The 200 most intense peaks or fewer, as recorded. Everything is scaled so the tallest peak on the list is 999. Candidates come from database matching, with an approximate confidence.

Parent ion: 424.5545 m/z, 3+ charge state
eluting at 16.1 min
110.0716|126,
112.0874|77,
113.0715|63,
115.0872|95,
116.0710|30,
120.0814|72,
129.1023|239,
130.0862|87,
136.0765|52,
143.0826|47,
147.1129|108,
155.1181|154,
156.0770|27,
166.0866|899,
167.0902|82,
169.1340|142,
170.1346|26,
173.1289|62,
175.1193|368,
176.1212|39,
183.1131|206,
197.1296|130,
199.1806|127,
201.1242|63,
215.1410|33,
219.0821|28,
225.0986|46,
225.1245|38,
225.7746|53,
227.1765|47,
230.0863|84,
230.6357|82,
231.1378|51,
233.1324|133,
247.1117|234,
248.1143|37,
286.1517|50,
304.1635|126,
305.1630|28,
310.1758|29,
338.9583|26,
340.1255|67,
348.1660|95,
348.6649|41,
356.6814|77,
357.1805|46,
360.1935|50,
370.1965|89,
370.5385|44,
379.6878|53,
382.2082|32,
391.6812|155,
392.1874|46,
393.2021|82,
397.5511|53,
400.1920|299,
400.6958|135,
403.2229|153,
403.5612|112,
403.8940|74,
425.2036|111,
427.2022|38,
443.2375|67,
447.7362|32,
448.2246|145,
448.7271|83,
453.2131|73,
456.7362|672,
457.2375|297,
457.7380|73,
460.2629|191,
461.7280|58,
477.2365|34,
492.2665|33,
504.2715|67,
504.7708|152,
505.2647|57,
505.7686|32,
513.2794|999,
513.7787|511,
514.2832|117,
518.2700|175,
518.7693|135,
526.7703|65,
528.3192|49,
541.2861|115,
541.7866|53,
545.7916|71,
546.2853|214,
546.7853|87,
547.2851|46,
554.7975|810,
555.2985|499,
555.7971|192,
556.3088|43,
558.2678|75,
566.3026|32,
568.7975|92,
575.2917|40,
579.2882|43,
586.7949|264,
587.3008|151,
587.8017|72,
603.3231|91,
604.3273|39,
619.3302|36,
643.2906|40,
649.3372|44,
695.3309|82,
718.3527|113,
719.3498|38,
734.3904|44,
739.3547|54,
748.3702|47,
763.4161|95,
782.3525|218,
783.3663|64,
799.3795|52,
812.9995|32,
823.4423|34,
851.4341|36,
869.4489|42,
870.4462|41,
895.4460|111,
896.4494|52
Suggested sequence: VM[+15.9949]ILSHDRER
Confidence: very high, 99%
Modifications: oxidation on M2
Chemical formula: C52H90N18O17S
Monoisotopic mass: 1270.6452 Da
Precursor error: -2.8 ppm
Share of listed intensity explained: 62%
Bond coverage: 9 of 9
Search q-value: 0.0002
Order not shown by the fragments: none
Peak assignments: 110.07 is immonium H; 112.09 is immonium R-NH3; 173.13 is int(LS-CO); 175.12 is y1; 176.12 is y1 M+1; 183.11 is b2-CH4SO; 199.18 is int(IL-CO); 201.12 is int(LS); 225.10 is int(SH); 227.18 is int(IL); 230.64 is y3++; 231.14 is y3++ M+1; 247.11 is b2; 248.11 is b2 M+1; 286.15 is y2-H2O; 304.16 is y2; 340.13 is int(SHD); 348.17 is y5-NH3++; 348.66 is y5-NH3++ M+1; 356.68 is y5++; 357.18 is y5++ M+1; 360.19 is b3; 391.68 is y6-NH3++; 400.19 is y6++; 400.70 is y6++ M+1; 403.22 is prec-CH4SO+++; 403.56 is prec-CH4SO+++ M+1; 403.89 is prec-CH4SO+++ M+2; 443.24 is y3-NH3; 447.74 is y7-H2O++; 448.22 is y7-NH3++; 448.73 is y7-NH3++ M+1; 453.21 is int(LSHD); 456.74 is y7++; 457.24 is y7++ M+1; 457.74 is y7++ M+2; 460.26 is y3; 504.27 is y8-H2O++; 504.77 is y8-NH3++; 513.28 is y8++; 513.78 is y8++ M+1; 514.28 is y8++ M+2; 554.80 is y9-CH4SO++; 555.30 is y9-CH4SO++ M+1; 555.80 is y9-CH4SO++ M+2; 558.27 is y4-NH3; 575.29 is y4; 586.79 is y9++; 587.30 is y9++ M+1; 587.80 is y9++ M+2; 695.33 is y5-NH3; 782.35 is y6-NH3; 799.38 is y6; 895.45 is y7-NH3; 896.45 is y7-NH3 M+1

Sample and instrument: Taxon: Triticum aestivum. Experimental condition: material: protoplasts; genotype: transient expression of TaSGT1-GFP; treatment: bait TaSGT1-GFP; time: 16 h after transfection; extract: immunoprecipitation eluate. Proteins were subjected to digestion with trypsin. The fragmentation method was HCD.